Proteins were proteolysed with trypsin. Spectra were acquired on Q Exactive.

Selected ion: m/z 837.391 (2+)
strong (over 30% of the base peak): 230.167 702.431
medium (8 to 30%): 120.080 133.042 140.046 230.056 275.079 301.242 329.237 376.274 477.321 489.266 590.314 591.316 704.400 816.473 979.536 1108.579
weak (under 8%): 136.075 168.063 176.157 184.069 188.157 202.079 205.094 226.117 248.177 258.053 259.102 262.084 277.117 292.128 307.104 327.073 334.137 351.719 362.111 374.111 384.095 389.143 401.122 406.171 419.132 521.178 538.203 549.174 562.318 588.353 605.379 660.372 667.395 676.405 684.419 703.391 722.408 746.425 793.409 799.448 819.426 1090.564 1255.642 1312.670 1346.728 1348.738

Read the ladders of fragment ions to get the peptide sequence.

With a charge of 2+, the precursor at m/z 837.391 amounts to 1672.767 Da as a neutral molecule.

y ladder, starting at 19.018 for water plus a proton, read from the C-terminus:
y1 376.274: +357.256 = K(+229.16)
y2 477.321: +101.047 = T
y3 605.379: +128.058 = Q
y4 702.431: +97.052 = P
y5 816.473: +114.042 = N
y6 979.536: +163.063 = Y
y7 1108.579: +129.043 = E
y8 1255.642: +147.063 = F
y9 1312.670: +57.028 = G
Between the last y ion and the whole peptide (MH+): 361.10 = an unassigned stretch

Start at 1.007 (a proton) and follow the b series from the N-terminus:
b2 275.079: +274.072 = possibly C(+57.02) + N
b3 362.111: +87.032 = S
b4 419.132: +57.021 = G

Together the steps give [274.072 Da]SGFEYNPQTK(tmt), with each open stretch written as its mass.

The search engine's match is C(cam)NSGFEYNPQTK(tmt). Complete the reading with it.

The gap of 274.072 is C(cam)N, calculated 274.074.
Calculated mass 1672.772 Da; observed 1672.767 Da.

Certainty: 0.99
Explained peaks: 120.080 immonium F | 133.042 a1 | 136.075 immonium Y | 184.069 int(NS-H2O) | 202.079 int(NS) | 205.094 int(GF) | 226.117 int(PQ) | 230.167 tag ion | 258.053 b2-NH3 | 259.102 int(NSG) | 275.079 b2 | 277.117 int(FE) | 292.128 int(SGF) | 334.137 int(GFE) | 362.111 b3 | 376.274 y1 | 401.122 b4-H2O | 406.171 int(NSGF) | 419.132 b4 | 477.321 y2 | 549.174 b5-NH3 | 588.353 y3-NH3 | 605.379 y3 | 684.419 y4-H2O | 702.431 y4 | 799.448 y5-NH3 | 816.473 y5 | 979.536 y6 | 1090.564 y7-H2O | 1108.579 y7 | 1255.642 y8 | 1312.670 y9